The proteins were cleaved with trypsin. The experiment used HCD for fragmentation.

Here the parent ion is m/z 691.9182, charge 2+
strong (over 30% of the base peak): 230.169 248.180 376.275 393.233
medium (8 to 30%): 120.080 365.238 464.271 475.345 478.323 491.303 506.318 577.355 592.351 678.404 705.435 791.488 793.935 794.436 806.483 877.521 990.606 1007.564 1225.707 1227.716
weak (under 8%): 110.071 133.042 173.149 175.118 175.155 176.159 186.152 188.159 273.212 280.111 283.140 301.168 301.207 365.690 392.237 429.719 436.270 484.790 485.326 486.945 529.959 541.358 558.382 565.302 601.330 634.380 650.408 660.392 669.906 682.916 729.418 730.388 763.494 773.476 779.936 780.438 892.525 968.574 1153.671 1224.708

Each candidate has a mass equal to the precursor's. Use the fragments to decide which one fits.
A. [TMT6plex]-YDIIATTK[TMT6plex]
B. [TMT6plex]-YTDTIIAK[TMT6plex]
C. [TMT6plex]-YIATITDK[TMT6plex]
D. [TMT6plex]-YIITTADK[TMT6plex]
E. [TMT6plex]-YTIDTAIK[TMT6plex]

C, which is [TMT6plex]-YIATITDK[TMT6plex].

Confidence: 0.99
Ion assignments: 230.169 whole tag, 376.275 y1, 393.233 b1, 506.318 b2, 678.404 b4, 592.351 y3, 577.355 b3, 365.238 a1, 877.521 y6, 806.483 y5, 990.606 y7, 1007.564 b7, 491.303 y2, 705.435 y4, 478.323 a2, 791.488 b5, 660.392 b4-H2O, 773.476 b5-H2O, 682.916 parent-H2O^2, 650.408 a4, 763.494 a5